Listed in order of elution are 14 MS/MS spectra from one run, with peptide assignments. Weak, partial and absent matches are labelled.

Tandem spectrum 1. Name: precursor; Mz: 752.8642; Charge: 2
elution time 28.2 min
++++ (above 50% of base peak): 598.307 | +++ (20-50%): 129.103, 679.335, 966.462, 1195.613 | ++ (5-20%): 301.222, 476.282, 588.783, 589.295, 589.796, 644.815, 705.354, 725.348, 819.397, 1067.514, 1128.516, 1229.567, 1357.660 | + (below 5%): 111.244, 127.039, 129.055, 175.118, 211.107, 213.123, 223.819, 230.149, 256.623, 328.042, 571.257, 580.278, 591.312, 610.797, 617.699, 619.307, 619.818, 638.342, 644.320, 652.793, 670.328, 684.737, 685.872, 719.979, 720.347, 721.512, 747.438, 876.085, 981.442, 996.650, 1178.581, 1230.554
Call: unknown

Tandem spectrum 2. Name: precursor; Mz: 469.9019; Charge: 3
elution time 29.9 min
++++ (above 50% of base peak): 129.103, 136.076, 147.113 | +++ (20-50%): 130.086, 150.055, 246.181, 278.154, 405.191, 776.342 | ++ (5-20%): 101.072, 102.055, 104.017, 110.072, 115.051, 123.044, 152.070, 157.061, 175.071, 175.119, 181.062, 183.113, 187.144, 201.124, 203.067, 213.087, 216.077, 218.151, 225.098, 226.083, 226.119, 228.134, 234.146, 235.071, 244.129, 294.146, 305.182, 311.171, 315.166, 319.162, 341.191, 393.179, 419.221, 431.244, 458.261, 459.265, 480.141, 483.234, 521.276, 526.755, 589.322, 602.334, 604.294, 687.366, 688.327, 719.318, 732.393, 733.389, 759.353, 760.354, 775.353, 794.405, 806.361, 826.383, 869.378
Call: QNISGNSSVKDMK (0.98)
Peak identities: y1-H2O at 129.103, y1 at 147.113, y2 at 278.154, y1-NH3 at 130.086, y10(2+) at 526.755, y7 at 794.405, y9(2+) at 483.234, a1 at 101.072, y4 at 521.276, y3 at 393.179, int NIS at 315.166, y5-H2O at 602.334, b2-H2O at 225.098, b2-NH3 at 226.083

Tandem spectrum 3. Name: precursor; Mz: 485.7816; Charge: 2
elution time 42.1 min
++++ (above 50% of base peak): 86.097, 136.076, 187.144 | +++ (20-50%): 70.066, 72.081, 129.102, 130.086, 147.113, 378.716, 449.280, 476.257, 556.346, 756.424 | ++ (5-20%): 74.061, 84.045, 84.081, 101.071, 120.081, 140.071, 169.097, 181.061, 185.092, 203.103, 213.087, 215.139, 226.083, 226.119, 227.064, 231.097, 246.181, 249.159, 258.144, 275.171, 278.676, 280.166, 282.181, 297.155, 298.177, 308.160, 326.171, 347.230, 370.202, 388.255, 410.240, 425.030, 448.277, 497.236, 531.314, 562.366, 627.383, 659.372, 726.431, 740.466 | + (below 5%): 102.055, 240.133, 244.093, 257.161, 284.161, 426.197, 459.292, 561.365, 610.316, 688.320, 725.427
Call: ETIAPALQK (0.90)
Peak identities: immonium L/I at 86.097, y5 at 556.346, y1 at 147.113, y1-H2O at 129.102, immonium P at 70.066, y1-NH3 at 130.086, y6 at 627.383, immonium K-NH3 at 84.081, immonium E-H2O at 84.045, immonium Q at 101.071, b3-H2O at 326.171, y5(2+) at 278.676, b2-H2O at 213.087, y3 at 388.255, y2-NH3 at 258.144, a2 at 203.103, b2 at 231.097, y2 at 275.171, immonium T at 74.061, int PALQ at 410.240, y7 at 740.466, int IAP at 282.181, y4 at 459.292, a1 at 102.055, int APA at 240.133, y2-H2O at 257.161

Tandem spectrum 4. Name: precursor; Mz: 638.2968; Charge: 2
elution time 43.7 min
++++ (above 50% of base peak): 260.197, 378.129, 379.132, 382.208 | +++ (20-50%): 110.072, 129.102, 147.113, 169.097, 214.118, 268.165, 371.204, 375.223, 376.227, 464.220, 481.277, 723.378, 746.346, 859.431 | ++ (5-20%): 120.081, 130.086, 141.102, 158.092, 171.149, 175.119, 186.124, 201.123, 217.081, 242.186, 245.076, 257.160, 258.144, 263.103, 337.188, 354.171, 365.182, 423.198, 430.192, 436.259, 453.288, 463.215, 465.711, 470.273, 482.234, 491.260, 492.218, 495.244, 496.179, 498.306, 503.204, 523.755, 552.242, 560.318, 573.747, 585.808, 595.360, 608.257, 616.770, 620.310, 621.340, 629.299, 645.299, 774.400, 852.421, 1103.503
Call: unidentified
Part of the spectrum fits: SSDELTYGYSR [z=2] - y1 at 175.119, y4 at 482.234, y5 at 645.299, y6 at 746.346, y7 at 859.431, y9 at 1103.503

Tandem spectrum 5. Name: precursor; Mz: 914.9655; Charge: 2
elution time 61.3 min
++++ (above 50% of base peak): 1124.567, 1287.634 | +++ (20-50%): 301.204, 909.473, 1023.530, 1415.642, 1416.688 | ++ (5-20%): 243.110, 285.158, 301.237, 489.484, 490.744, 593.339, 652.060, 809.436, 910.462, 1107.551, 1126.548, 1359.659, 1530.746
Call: VSLNGAYTNTNTGFTIR (0.90)
Peak identities: y10 at 1124.567, y11 at 1287.634, y9 at 1023.530, y8 at 909.473, int LNG at 285.158, y10-NH3 at 1107.551, y5 at 593.339, int NGA at 243.110

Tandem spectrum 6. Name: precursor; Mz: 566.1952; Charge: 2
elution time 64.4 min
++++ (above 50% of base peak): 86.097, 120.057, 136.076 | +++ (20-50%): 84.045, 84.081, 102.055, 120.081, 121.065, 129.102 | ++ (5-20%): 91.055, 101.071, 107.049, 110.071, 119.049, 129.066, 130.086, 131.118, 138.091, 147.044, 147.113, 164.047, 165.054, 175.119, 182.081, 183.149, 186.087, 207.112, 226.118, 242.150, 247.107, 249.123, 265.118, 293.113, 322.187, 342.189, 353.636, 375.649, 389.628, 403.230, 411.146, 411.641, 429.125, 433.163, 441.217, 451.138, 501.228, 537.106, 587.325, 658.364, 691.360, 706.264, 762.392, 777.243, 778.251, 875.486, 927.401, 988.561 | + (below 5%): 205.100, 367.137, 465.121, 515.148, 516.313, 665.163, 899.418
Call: none found

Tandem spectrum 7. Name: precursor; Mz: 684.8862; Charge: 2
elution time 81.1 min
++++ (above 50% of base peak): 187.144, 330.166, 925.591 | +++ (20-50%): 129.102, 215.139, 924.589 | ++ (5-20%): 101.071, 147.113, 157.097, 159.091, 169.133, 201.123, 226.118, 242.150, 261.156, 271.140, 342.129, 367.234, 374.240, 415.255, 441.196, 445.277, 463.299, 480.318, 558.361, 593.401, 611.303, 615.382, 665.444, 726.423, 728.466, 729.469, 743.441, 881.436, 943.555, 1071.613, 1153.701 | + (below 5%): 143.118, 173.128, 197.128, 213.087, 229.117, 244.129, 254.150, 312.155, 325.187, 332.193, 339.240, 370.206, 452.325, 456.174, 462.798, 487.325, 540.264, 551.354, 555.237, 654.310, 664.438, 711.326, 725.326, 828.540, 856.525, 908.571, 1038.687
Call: LGWVAGPEWIIK (0.25) or anything else (0.75)
Peak identities: y1-H2O at 129.102, y1 at 147.113, immonium W at 159.091, a2 at 143.118
Probable co-eluting peptide: TLDIPVGLILANK [z=2] - b2 at 215.139, y2 at 261.156, b3 at 330.166, y3 at 332.193, y4 at 445.277, y5 at 558.361, y7 at 728.466, y9 at 924.589

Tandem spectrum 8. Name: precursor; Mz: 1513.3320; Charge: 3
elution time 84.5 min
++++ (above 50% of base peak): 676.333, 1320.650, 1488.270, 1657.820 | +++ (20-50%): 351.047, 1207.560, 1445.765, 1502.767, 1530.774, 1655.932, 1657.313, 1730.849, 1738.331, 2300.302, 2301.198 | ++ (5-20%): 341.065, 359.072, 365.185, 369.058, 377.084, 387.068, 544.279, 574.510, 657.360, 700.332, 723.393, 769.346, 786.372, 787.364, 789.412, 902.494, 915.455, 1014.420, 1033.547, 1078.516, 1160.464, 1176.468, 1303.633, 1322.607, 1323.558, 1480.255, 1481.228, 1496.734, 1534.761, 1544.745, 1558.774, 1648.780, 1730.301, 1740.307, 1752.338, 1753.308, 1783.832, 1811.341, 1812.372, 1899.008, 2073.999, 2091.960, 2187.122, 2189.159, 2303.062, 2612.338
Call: no confident match

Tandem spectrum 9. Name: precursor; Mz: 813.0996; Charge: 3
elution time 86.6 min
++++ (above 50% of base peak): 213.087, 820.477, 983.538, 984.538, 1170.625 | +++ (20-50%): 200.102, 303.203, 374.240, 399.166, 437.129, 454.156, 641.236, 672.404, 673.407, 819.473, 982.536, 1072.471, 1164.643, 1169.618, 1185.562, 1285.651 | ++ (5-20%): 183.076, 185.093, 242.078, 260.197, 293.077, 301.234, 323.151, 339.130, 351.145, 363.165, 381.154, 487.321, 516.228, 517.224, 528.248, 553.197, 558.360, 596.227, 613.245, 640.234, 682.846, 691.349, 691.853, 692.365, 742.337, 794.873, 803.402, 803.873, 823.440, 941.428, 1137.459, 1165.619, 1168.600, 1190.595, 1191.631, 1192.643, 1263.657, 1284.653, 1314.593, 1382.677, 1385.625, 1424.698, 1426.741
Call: unidentified

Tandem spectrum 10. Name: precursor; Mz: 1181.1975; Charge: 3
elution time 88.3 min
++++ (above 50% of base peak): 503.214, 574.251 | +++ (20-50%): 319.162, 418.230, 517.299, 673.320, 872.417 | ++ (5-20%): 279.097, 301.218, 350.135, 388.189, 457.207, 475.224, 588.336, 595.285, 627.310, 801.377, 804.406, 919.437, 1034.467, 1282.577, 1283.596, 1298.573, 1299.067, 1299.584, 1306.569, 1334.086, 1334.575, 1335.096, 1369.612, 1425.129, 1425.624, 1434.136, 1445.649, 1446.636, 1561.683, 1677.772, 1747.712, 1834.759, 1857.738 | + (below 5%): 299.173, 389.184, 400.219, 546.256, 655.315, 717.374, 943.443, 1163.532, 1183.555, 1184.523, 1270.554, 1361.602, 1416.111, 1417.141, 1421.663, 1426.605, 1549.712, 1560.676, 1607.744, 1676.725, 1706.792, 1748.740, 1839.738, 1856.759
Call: unknown

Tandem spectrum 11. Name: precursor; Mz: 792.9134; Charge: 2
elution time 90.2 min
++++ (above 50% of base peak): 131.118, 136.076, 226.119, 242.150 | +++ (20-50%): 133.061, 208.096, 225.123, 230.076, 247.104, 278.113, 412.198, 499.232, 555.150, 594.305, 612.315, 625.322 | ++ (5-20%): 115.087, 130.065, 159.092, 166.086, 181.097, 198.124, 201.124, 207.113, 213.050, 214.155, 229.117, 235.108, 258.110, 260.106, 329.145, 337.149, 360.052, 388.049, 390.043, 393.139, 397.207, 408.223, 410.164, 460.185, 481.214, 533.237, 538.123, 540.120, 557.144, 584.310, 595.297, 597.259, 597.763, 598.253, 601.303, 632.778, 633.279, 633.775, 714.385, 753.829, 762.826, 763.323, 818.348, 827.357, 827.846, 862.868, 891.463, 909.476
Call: EIIMNLPEGILDLD (0.40) or anything else (0.60)
Peak identities: b2-H2O at 225.123, y2-H2O at 229.117, b6 at 714.385, b5 at 601.303

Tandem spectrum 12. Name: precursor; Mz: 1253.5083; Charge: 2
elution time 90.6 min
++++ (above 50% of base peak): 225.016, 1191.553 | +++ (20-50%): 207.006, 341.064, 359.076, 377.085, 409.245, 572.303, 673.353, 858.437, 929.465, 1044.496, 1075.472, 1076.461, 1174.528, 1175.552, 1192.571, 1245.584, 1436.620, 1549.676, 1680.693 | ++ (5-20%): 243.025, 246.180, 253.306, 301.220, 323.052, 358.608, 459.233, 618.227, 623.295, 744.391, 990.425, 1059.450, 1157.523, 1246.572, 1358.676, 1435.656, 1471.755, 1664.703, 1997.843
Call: not identified

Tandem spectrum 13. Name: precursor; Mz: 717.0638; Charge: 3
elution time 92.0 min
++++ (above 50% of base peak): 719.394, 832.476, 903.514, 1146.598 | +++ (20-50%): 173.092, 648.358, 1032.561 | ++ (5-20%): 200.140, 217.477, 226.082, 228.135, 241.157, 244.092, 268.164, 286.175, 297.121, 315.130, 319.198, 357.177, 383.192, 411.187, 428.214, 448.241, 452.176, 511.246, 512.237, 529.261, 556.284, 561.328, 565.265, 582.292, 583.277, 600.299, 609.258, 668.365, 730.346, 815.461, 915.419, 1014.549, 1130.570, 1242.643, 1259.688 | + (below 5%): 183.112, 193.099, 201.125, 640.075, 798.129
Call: no reliable match

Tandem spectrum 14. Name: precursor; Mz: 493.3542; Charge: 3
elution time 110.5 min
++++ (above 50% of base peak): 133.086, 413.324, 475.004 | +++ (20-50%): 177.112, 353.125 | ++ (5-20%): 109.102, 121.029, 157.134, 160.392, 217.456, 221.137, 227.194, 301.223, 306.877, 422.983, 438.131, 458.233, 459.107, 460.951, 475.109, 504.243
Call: not identified

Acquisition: The sample is from Segatella baroniae B14. Protein extraction, SDS-PAGE, in-gel tryptic digest, STAGE tips; nano-LC (C18, 110 min gradient) on Q Exactive HF-X, label-free quantification with MaxQuant. Sample details: strain: B14; material: cells; medium: M2-B. Digested with trypsin. The fragmentation method was HCD.